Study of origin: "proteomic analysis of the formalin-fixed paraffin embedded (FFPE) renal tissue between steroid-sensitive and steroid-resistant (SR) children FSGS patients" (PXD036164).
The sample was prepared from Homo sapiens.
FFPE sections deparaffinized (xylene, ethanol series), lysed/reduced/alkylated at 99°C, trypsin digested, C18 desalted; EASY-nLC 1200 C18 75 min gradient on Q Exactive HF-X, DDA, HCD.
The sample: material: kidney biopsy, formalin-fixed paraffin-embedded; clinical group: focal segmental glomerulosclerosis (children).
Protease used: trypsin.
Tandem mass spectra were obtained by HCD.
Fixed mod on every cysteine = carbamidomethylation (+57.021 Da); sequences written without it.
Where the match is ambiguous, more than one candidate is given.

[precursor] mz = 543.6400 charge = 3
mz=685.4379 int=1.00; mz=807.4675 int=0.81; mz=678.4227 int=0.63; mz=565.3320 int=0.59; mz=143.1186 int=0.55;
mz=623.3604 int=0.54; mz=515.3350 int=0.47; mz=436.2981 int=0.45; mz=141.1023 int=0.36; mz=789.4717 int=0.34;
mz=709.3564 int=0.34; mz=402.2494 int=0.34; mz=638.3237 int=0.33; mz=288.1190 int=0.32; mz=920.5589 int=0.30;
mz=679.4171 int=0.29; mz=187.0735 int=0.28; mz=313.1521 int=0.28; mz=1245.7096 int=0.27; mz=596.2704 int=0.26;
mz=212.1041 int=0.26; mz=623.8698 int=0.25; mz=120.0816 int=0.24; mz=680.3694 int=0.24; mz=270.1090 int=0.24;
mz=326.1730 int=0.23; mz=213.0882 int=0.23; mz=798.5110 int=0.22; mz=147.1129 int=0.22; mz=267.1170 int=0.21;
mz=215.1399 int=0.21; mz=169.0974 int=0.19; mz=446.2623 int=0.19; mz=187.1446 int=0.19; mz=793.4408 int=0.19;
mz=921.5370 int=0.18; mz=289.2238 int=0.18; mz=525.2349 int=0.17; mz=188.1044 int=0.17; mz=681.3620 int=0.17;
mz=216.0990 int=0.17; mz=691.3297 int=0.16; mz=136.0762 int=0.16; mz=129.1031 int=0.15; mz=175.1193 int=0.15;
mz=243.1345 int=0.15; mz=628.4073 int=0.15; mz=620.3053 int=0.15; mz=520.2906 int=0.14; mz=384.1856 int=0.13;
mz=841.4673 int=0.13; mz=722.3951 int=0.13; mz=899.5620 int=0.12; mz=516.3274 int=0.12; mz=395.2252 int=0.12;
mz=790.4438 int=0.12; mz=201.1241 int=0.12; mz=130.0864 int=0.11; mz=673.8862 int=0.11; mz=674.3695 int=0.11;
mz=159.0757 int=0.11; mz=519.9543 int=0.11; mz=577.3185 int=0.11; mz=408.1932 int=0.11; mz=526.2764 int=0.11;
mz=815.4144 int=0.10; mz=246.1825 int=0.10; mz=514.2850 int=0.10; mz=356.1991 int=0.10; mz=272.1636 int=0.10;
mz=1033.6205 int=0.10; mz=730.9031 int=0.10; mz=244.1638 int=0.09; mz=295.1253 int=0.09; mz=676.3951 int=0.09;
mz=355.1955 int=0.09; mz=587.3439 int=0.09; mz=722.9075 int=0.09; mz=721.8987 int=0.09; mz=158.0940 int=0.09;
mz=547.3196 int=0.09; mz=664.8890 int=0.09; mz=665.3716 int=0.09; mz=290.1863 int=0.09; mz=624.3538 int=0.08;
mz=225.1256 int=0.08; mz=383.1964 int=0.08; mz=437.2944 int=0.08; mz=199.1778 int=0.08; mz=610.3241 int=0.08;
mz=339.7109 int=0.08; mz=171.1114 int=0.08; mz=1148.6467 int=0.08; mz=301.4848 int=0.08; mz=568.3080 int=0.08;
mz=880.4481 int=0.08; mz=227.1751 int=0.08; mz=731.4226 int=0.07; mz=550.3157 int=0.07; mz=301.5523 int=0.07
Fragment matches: F immonium (120.08), y1-H2O+ (129.10), y1-NH3+ (130.09), a2+ (141.10), y1+ (147.11), b2+ (169.10), y2+ (289.22), PNT internal (313.15), PDI internal (326.17), y5++ (339.71), b4+ (384.19), y6-H2O++ (395.23), y3+ (436.30), y13+++ (519.95), y13+++ 13C (520.29), PNTPD internal (525.23), y4-H2O+ (547.32), y4+ (565.33), b6+ (596.27), y10++ (623.36), y11-H2O++ (664.89), y11-NH3++ (665.37), y11++ (673.89), y5+ (678.42), a7+ (681.36), b7-H2O+ (691.33), b7+ (709.36), y12-H2O++ (721.90), y12-NH3++ (722.40), y12++ (730.90), y6-NH3+ (790.44), y6+ (807.47), y7+ (920.56), y8+ (1033.62), y9+ (1148.65), y10+ (1245.71)
Candidates:
  APNTPDILEIEFK(me)K, probability 90%
Chemical formula: C75H121N17O23
Calculated mass: 1627.8821 Da
Precursor mass error: +9.8 ppm
Share of listed intensity explained: 43%
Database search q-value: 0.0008
From protein: Argininosuccinate synthase (ASS1, P00966)
Location: 216-229
Protein's organism: Homo sapiens
Observed mass: 1627.898 Da
Residues whose order the peaks leave open: none